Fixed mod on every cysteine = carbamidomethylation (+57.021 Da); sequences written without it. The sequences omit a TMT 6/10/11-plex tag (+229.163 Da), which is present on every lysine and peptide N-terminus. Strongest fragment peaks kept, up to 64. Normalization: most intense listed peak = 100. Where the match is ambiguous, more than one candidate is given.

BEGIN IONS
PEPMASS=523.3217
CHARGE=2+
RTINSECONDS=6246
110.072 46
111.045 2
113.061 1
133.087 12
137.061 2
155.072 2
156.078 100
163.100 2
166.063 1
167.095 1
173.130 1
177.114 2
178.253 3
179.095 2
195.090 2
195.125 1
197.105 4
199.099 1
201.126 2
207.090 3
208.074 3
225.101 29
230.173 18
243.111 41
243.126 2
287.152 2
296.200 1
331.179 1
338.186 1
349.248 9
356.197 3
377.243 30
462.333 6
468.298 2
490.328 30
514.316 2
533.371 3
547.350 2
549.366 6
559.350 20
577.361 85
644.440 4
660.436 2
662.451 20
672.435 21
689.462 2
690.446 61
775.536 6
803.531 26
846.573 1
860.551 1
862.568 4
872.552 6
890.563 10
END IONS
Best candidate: FISLLSH - very high, 99%
Mods: only the fixed ones
Calculated monoisotopic mass: 1044.6171 Da
Bond coverage: 6 of 6
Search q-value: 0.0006
Protein match: Band 7 protein (Dhaf_3314, B8G2I2)
Taxon: Desulfitobacterium hafniense
Precursor neutral mass: 1044.629 Da
Cleavage: one end was not made by the enzyme
Residues whose order the peaks leave open: none
Annotation:
mz,ion
110.072,immonium H
156.078,y1
173.130,IS-CO internal
201.126,IS internal
225.101,y2-H2O
230.173,tag ion
243.111,y2
338.186,y3-H2O
349.248,a1
356.197,y3
377.243,b1
462.333,a2
490.328,b2
514.316,p-H2O^2
549.366,a3
559.350,b3-H2O
577.361,b3
662.451,a4
672.435,b4-H2O
690.446,b4
775.536,a5
803.531,b5
862.568,a6
872.552,b6-H2O
890.563,b6

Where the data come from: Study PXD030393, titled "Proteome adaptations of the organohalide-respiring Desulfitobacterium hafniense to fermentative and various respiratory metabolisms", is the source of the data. Material from Desulfitobacterium hafniense DCB-2 was analysed. Sample details: strain: DCB-2; material: cells; extract: OFF-Gel peptide fraction; fraction: 10. Protease for the digest: trypsin. Spectra from Orbitrap Fusion Lumos, fragmentation method HCD.